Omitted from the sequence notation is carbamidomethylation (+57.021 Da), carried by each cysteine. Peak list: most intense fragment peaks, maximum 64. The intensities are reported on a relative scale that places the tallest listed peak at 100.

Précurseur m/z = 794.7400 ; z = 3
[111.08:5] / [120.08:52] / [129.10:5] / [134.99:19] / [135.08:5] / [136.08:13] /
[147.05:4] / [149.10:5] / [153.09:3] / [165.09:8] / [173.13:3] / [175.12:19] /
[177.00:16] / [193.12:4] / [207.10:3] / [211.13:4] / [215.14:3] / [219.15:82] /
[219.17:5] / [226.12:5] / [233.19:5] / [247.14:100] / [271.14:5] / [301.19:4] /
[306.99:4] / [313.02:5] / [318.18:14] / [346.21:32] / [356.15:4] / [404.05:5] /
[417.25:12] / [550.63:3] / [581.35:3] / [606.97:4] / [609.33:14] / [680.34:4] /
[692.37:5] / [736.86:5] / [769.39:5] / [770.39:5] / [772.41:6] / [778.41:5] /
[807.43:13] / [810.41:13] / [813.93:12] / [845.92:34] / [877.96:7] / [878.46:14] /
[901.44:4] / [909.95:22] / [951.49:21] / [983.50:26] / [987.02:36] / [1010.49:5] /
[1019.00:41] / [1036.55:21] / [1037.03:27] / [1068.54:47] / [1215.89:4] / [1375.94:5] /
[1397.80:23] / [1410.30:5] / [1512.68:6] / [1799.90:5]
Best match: VFVAFQAFLRGMVM[Oxidation]YTSKDR
Conf.: 0.70
Alternatives: VFVAFQAFLRGM[Oxidation]VMYTSKDR 0.25
The peaks do not settle the modification site.
Protein match: Pancreatic adenocarcinoma up-regulated factor (ZG16B, Q96DA0) | Protein positions: 86-105 | Observed mass: 2381.198 Da
Annotated peaks (first sequence):
175.12,y1
769.39,y6
680.34,y11++
736.86,y12++
810.41,y13++
845.92,y14++
909.95,y15++
983.50,y16++
1019.00,y17++
1068.54,y18++
247.14,b2
346.21,b3
417.25,b4
692.37,b6
807.43,b14++
951.49,y8-CH4SO
778.41,y13-CH4SO++
813.93,y14-CH4SO++
877.96,y15-CH4SO++
901.44,y15-NH3++
1010.49,y17-NH3++
1036.55,y18-CH4SO++
219.15,a2
318.18,internal FVA
120.08,imm. F
136.08,imm. Y

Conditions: The sample was prepared from Homo sapiens. Peptides were generated by digestion with trypsin. Fragmentation technique: HCD.